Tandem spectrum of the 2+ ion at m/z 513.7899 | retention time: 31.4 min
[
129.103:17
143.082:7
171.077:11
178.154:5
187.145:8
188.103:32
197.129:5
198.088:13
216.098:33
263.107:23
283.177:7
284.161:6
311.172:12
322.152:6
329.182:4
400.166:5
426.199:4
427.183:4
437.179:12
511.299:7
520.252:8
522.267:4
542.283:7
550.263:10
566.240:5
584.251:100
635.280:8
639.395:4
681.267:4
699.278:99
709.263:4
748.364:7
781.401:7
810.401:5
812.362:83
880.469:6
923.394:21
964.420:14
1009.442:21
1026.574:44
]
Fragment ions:
y(5) 511.299
y(6) 639.395
b(7) 781.401
b(8) 880.469
y(1)-H2O 129.103
a(2) 197.129
prec 1026.574
Candidate sequences: {"(-17.03)-QLYKGAHVK": "90%"}
PTMs: cyclisation to pyroglutamate on the N-terminus
Theoretical neutral mass: 1025.5658 Da
Error: -0.6 ppm
Observed mass: 1025.565 Da
Apparently also in the isolation window: NTIDPSHPM(+15.99) [z=2] - b(2) 216.098, y(2) 263.107, b(3) 329.182, y(3) 400.166, y(5) 584.251, y(6) 699.278, y(7) 812.362

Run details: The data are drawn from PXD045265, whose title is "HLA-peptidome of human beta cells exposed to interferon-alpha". The origin of the sample is Homo sapiens. Conditions of this sample: strain: ECN90 beta-cell line; material: pancreatic beta cells; treatment: interferon-alpha; fraction: odd HPLC fractions pool. Undigested sample; no protease applied. For these measurements the instrument was Q Exactive HF.